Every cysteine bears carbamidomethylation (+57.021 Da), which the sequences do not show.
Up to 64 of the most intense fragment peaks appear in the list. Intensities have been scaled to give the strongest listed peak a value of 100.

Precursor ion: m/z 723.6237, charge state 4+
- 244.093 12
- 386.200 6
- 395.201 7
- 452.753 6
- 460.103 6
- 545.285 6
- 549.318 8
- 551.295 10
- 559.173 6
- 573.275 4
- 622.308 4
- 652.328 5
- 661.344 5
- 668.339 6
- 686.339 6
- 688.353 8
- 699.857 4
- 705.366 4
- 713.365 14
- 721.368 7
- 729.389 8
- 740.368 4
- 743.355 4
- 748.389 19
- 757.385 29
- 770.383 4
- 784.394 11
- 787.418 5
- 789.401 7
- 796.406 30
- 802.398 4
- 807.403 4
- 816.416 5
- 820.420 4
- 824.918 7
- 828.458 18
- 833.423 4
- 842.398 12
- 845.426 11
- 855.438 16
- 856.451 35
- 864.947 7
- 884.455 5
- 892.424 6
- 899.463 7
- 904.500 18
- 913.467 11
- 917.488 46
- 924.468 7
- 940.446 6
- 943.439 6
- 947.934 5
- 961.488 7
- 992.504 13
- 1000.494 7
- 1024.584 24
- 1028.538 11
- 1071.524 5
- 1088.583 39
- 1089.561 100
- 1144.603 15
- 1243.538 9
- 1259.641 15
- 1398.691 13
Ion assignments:
386.200	b7-H2O(2+)
395.201	b7(2+)
545.285	y11(2+)
551.295	b5
573.275	b10-H2O(2+)
622.308	b11-NH3(2+)
688.353	b6
713.365	y7
784.394	y8
789.401	b7
816.416	y16(2+)
855.438	y9
856.451	y17-NH3(2+)
864.947	y17(2+)
992.504	y10
1089.561	y11
Hits:
* HSVNLHTICTPLTTQVPHAAGAGYAFK | probable
Formula: C129H199N37O37S
Monoisotopic mass: 2890.4548 Da
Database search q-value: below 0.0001
Precursor neutral mass: 2890.466 Da
Residues the ladder does not order: H1-L5, I8-T10, L12-V16, G21-K27

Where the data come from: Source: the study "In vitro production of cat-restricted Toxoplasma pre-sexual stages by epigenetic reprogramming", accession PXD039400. The study covers Homo sapiens and Toxoplasma gondii RH. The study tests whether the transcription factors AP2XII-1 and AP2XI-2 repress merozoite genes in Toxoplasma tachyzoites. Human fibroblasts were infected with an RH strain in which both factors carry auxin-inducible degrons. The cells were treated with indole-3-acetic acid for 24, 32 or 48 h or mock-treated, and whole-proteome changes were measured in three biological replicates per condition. Experimental condition: strain: RH AP2XII-1 mAID / AP2XI-2 mAID; material: infected human foreskin fibroblast cells; genotype: AP2XII-1 and AP2XI-2 conditional double knockdown (auxin-inducible degron); treatment: indole-3-acetic acid (AP2 depletion); time: 48 h; medium: DMEM with 10% fetal bovine serum. The proteins had been digested by trypsin. Data were collected on Q Exactive HF.